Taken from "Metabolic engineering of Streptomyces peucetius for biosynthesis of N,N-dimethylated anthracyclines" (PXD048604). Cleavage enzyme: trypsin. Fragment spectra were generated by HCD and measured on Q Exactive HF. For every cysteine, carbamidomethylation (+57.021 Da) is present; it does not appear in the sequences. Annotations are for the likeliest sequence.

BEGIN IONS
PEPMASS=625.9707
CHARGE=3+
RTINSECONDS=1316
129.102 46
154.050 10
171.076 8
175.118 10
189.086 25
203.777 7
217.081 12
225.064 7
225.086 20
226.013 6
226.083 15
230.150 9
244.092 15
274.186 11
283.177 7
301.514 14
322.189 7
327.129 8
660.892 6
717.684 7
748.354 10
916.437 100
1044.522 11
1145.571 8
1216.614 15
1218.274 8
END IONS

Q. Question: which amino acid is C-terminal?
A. Residue: arginine (R).

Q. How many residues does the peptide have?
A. Peptide length = 17 residues.

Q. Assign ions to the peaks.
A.
y1: 175.118
a2: 189.086
b2: 217.081
int EN-H2O: 226.083
int TK: 230.150
int EN: 244.092
y2: 274.186
y6: 748.354
y8: 916.437
y9: 1044.522
y10: 1145.571
y11: 1216.614

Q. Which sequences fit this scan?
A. SENETVATKPASEEEVR [99%]

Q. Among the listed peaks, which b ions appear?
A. b2.

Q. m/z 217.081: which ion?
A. The annotation at m/z 217.081 is b2, which stands for the first 2 residues (SE), charge 1+.

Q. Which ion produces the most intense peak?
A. m/z 916.437 is labelled y8, which refers to the last 8 residues (PASEEEVR), charge 1+.